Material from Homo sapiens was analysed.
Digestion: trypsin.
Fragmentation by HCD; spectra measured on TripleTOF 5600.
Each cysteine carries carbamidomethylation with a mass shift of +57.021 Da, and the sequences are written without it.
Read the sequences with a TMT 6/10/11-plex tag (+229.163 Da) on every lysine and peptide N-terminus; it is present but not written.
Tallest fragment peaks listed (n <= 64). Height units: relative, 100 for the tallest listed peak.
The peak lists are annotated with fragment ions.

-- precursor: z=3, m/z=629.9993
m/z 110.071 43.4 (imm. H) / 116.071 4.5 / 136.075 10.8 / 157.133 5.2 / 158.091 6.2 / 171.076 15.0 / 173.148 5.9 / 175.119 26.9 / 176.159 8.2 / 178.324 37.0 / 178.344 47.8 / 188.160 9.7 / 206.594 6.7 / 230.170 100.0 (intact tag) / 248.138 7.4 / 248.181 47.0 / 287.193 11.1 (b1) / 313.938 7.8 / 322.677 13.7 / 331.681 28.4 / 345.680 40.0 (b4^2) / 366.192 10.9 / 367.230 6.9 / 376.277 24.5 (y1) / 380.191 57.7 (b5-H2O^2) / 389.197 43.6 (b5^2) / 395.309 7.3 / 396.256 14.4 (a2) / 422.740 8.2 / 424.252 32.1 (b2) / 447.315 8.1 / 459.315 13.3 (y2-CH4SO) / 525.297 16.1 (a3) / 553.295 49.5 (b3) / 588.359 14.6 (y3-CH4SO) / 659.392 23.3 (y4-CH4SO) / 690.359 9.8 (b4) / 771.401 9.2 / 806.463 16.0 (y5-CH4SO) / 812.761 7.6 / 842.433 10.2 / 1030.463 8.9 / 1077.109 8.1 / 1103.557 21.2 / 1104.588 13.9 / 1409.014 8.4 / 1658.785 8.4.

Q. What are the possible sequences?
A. GHEHSIQFAEM[Oxidation]K
Confidence in the match: secure, 99%

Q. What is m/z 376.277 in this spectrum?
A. The ion y1 gives the peak at m/z 376.277; it corresponds to the last residue (K), charge 1+.

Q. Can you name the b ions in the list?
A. b1, b2, b3, b4 and b5.

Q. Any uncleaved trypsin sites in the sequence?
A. The peptide contains none.

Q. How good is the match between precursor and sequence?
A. Error in ppm: +2.4 (calculated m/z 629.9978).